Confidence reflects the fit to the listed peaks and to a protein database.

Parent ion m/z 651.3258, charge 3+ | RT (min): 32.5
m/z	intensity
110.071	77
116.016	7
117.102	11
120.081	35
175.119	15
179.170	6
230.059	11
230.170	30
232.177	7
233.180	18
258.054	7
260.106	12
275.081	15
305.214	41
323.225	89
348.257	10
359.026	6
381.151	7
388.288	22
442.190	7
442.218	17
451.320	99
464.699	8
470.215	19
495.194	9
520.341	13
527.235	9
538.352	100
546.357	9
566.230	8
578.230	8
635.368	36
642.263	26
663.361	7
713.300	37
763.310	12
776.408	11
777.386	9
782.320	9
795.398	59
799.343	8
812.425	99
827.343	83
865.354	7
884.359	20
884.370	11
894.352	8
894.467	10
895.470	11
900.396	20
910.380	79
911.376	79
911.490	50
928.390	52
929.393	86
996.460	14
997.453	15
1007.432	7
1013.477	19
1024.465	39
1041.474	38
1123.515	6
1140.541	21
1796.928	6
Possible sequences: {"FNAHGDANTIVC(cam)NSK(tmtpro)": "high"}
PTMs: carbamidomethylation on C12 and a TMTpro tag on K15; Theoretical neutral mass: 1950.9542 Da; Mass error: +0.7 ppm; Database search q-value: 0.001; Protein: Galectin-1 (Lgals1, P11762); Observed mass: 1950.956 Da; Order not fixed by the main ion series: F1-H4, C12-N13
Peaks accounted for: 110.071 = imm. H; 120.081 = imm. F; 260.106 = internal VC(cam); 275.081 = internal C(cam)N; 305.214 = cleaved tag; 381.151 = internal AHGD; 442.218 = a4; 451.320 = y1; 464.699 = b9++; 470.215 = b4; 520.341 = y2-H2O; 527.235 = b5; 538.352 = y2; 635.368 = y3-NH3; 642.263 = b6; 713.300 = b7; 795.398 = y4-NH3; 799.343 = a8; 812.425 = y4; 827.343 = b8; 894.467 = y5-NH3; 895.470 = y5-NH3 iso1; 900.396 = a9; 910.380 = b9-H2O; 911.376 = b9-H2O iso1; 911.490 = y5; 928.390 = b9; 1013.477 = a10; 1041.474 = b10; 1123.515 = b11-NH3; 1140.541 = b11

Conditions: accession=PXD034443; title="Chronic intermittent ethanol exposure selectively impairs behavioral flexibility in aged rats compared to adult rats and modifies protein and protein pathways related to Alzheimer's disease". This sample is of Rattus norvegicus origin. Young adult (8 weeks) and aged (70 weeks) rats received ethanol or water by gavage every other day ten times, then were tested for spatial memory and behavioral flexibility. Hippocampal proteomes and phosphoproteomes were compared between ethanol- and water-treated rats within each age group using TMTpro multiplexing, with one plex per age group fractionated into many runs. Recorded for this sample: material: hippocampus; time: aged (70 weeks old at start); tmt mix: ethanol gavage and water gavage rats; fraction: 18. Digest: trypsin. Acquisition was done on Q Exactive HF.